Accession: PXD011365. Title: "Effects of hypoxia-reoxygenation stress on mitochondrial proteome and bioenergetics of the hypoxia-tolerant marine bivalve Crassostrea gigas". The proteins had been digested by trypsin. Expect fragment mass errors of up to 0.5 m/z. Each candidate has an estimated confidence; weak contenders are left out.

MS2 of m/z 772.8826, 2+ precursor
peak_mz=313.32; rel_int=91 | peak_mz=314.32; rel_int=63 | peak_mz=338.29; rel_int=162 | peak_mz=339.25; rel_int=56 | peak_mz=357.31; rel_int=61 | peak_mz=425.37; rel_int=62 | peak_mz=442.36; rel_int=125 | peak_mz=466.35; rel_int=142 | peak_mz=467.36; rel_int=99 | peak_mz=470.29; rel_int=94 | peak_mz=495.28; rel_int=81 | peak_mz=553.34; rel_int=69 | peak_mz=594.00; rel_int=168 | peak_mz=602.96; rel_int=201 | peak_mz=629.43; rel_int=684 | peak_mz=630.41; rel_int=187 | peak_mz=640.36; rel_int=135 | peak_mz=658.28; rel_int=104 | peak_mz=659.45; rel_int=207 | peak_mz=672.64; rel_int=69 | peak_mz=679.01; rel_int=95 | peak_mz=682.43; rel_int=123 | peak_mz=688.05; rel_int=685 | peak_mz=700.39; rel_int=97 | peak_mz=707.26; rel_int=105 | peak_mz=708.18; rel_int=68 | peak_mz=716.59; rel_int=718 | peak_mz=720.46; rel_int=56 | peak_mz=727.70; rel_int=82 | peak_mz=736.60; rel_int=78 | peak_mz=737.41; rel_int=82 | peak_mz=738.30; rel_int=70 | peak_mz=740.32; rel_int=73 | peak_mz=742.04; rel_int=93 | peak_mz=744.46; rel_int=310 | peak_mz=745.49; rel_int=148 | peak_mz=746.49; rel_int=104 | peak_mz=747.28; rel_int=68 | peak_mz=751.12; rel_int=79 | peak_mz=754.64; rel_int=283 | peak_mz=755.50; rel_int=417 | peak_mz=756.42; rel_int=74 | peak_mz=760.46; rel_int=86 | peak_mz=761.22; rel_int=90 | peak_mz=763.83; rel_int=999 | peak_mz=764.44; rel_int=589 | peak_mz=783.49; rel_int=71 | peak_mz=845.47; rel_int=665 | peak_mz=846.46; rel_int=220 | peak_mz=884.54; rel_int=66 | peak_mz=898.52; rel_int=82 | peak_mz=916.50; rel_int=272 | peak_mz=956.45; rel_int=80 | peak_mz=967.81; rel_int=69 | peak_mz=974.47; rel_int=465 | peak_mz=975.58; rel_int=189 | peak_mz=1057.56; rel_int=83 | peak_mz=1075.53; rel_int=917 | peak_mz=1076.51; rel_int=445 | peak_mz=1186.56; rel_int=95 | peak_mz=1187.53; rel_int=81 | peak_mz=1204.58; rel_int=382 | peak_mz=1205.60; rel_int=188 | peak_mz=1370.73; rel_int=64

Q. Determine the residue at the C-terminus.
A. Arginine (R).

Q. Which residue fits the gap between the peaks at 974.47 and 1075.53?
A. For a gap of 101.06, the match is threonine (T), with residue mass 101.05.

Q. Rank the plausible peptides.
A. LGGLETETDYKYR (99%)

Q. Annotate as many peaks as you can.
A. 338.29 is y2, 466.35 is y3, 629.43 is y4, 744.46 is y5, 845.47 is y6, 974.47 is y7, 1075.53 is y8, 1204.58 is y9, 602.96 is y9++, 659.45 is y10++, 688.05 is y11++, 716.59 is y12++, 470.29 is b5, 700.39 is b7, 916.50 is b9, 1370.73 is b12, 956.45 is y7-H2O, 1057.56 is y8-H2O, 1186.56 is y9-H2O, 594.00 is y9-H2O++, 679.01 is y11-H2O++, 553.34 is b6-H2O, 682.43 is b7-H2O, 783.49 is b8-H2O, 898.52 is b9-H2O, 313.32 is a4, 442.36 is a5, 763.83 is p-H2O++, 630.41 is y4 isotope, 745.49 is y5 isotope, 846.46 is y6 isotope, 975.58 is y7 isotope, 1076.51 is y8 isotope, 1187.53 is y9-H2O isotope, 1205.60 is y9 isotope